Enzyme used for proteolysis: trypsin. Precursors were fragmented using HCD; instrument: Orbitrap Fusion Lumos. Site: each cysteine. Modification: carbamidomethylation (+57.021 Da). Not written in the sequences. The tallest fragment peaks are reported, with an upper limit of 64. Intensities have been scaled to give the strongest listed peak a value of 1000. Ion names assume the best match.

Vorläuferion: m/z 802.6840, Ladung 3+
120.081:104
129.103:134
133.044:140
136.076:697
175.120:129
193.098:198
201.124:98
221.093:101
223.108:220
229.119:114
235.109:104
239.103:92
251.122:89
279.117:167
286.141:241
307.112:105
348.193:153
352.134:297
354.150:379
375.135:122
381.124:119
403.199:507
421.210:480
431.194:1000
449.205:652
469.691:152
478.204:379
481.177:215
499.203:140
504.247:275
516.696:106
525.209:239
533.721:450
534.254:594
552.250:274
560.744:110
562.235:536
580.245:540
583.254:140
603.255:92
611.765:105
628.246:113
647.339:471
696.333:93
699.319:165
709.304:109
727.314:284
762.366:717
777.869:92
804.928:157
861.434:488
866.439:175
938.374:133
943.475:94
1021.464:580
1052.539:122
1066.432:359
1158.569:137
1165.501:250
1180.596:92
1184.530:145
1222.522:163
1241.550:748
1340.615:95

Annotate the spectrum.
[(175.120, "y1 +R"), (534.254, "y4 +PMM"), (647.339, "y5 +L"), (762.366, "y6 +D"), (861.434, "y7 +V"), (1021.464, "y8 +C"), (1184.530, "y9 +Y"), (1241.550, "y10 +G"), (1340.615, "y11 +V"), (938.374, "b9"), (469.691, "b9^2+"), (1066.432, "b10 +Q"), (533.721, "b10^2+"), (1165.501, "b11 +V"), (583.254, "b11^2+"), (1222.522, "b12 +G"), (611.765, "b12^2+"), (525.209, "b10-NH3^2+"), (603.255, "b12-NH3^2+"), (193.098, "int(GY-CO)"), (201.124, "int(DL-CO)"), (221.093, "int(GY)"), (229.119, "int(DL)"), (375.135, "int(CVD)"), (381.124, "int(GYC)"), (133.044, "imm. C(cam)"), (136.076, "imm. Y")]

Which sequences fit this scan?
#1 SANGNHENNQVGYCVDLPMMR (prob. 99%)
Probable co-eluting peptide: LGIAAQSVGISEAAYR, charge 2, m/z 803.43; its peaks: y6 696.333, y8 866.439, y10 1052.539, y11 1180.596